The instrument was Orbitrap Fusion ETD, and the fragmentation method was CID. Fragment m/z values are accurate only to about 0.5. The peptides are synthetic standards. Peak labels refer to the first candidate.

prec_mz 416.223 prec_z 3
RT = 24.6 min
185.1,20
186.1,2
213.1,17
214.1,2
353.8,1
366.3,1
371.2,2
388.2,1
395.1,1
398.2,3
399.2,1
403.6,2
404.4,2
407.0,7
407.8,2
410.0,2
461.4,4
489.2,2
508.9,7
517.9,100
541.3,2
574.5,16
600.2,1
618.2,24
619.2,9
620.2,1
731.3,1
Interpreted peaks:
* 403.6 = y(8)^2
* 461.4 = y(9)^2 +D
* 517.9 = y(10)^2 +L
* 574.5 = y(11)^2 +L
* 213.1 = b(2) +VL
* 508.9 = y(10)-18^2
* 185.1 = a(2)
Candidates, best first:
* VLLDHGAGINTH 0.99
Theoretical neutral mass: 1245.6466 Da; Matched intensity: 71%; Bonds covered: 4 of 11; Measured neutral mass: 1245.647 Da; Residues the ladder does not order: H5-H12